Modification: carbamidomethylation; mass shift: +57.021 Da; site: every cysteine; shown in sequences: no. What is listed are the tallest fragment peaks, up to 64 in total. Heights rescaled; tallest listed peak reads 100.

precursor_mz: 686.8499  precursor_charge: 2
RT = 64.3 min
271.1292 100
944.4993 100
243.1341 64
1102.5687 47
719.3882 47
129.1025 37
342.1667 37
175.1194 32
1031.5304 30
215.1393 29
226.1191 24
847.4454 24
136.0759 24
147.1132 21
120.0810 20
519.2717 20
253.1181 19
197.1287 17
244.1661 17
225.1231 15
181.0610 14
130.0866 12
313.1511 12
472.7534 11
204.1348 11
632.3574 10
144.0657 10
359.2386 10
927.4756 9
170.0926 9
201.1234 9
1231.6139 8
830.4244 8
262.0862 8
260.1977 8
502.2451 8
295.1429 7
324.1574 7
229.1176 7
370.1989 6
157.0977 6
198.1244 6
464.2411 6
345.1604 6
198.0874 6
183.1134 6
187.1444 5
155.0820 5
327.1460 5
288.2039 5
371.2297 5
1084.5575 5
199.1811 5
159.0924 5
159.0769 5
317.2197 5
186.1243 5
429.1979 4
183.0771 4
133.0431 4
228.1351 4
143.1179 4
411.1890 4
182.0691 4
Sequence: [Acetyl]-VEASPQSLCALR
Assignment confidence: 0.80
Measured neutral mass: 1371.685 Da
Fragment matches: y1+ 175.12; y2+ 288.20; y3+ 359.24; y4+ 519.27; y5+ 632.36; y6+ 719.39; y7+ 847.45; y8+ 944.50; y8++ 472.75; y9+ 1031.53; y10+ 1102.57; y11+ 1231.61; b2+ 271.13; b3+ 342.17; b4+ 429.20; y4-NH3+ 502.25; y7-NH3+ 830.42; y8-NH3+ 927.48; y8-NH3++ 464.24; y10-H2O+ 1084.56; b2-H2O+ 253.12; b3-H2O+ 324.16; b4-H2O+ 411.19; a2+ 243.13; int(AS) 159.08; int(SL-H2O) 183.11; int(PQ-CO) 198.12; int(SL) 201.12; int(PQ) 226.12; int(SPQ-H2O) 295.14; int(SPQ) 313.15; int(LCA) 345.16; immonium C(cam) 133.04

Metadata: Digestion: trypsin. The peptide ions were fragmented by HCD; the mass spectrometer was Q Exactive.